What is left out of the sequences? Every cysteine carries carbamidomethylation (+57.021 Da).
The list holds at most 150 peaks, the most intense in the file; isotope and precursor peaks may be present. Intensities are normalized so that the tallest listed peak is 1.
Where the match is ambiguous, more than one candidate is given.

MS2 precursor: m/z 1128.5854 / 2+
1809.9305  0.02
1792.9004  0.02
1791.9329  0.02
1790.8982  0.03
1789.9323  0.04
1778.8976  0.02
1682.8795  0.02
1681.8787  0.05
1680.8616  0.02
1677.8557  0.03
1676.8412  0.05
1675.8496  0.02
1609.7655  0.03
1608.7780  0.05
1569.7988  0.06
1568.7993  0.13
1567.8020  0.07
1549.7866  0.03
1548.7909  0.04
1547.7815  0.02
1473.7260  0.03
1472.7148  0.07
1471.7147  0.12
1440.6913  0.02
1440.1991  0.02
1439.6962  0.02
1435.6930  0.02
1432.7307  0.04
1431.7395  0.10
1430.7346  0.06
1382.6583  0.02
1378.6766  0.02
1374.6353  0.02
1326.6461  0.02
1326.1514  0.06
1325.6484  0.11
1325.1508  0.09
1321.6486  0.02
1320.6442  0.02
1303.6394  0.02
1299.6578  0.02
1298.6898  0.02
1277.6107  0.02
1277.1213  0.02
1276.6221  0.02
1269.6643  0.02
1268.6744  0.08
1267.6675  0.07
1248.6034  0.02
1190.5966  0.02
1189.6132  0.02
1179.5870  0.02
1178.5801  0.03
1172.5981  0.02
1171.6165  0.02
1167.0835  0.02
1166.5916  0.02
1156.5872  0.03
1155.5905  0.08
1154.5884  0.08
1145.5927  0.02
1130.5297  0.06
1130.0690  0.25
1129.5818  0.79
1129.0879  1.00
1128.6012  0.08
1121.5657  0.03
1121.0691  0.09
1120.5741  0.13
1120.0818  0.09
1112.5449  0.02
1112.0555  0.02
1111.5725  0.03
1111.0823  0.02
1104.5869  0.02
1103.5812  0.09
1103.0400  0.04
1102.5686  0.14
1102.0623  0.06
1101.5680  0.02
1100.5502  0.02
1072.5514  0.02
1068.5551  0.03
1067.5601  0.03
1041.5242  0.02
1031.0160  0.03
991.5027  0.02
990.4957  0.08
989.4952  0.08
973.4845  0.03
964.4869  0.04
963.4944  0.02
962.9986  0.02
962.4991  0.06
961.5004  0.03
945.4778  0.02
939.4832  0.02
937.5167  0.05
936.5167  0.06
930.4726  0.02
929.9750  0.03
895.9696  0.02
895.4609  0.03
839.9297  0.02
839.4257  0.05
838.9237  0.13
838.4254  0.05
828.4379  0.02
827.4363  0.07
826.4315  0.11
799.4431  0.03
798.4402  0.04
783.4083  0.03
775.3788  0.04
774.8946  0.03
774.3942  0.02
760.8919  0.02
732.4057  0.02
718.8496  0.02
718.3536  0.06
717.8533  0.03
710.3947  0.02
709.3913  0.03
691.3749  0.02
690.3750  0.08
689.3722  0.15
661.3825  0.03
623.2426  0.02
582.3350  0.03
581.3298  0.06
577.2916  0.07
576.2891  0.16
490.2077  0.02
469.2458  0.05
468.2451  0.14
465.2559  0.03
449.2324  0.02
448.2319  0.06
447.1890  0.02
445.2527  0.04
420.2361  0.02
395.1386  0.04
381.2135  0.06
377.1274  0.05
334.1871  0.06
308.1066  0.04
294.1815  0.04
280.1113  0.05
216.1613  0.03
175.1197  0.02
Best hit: (+26.02)-LGHNQLHYLSMGGLQISSFK (prob. 0.80); anything else (prob. 0.20)
Neutral mass: 2255.156 Da
Identified fragments:
294.1815 → y2
381.2135 → y3
468.2451 → y4
581.3298 → y5
709.3913 → y6
936.5167 → y9
1067.5601 → y10
1154.5884 → y11
1267.6675 → y12
1430.7346 → y13
1567.8020 → y14
334.1871 → b3
448.2319 → b4
576.2891 → b5
689.3722 → b6
826.4315 → b7
989.4952 → b8
1189.6132 → b10
1320.6442 → b11
717.8533 → b13 2+
1547.7815 → b14
774.3942 → b14 2+
1675.8496 → b15
838.4254 → b15 2+
929.9750 → b17-NH3 2+
973.4845 → b18-NH3 2+
420.2361 → a4
661.3825 → a6
798.4402 → a7
961.5004 → a8
449.2324 → b4 isotope
469.2458 → y4 isotope
577.2916 → b5 isotope
582.3350 → y5 isotope
690.3750 → b6 isotope
691.3749 → b6 2nd isotope
710.3947 → y6 isotope
774.8946 → b14 2+ isotope
799.4431 → a7 isotope
827.4363 → b7 isotope
828.4379 → b7 2nd isotope
930.4726 → b17-NH3 2+ isotope
937.5167 → y9 isotope
990.4957 → b8 isotope
991.5027 → b8 2nd isotope
1068.5551 → y10 isotope
1155.5905 → y11 isotope
1156.5872 → y11 2nd isotope
1268.6744 → y12 isotope
1321.6486 → b11 isotope
1431.7395 → y13 isotope
1432.7307 → y13 2nd isotope
1548.7909 → b14 isotope
1549.7866 → b14 2nd isotope
1568.7993 → y14 isotope
1569.7988 → y14 2nd isotope
1676.8412 → b15 isotope
1677.8557 → b15 2nd isotope

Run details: Sample source (organism): Mus musculus. Recorded for this sample: strain: C57BL/6; material: jejunum enterocytes. Proteins were subjected to digestion with trypsin. For these spectra the fragmentation method was HCD.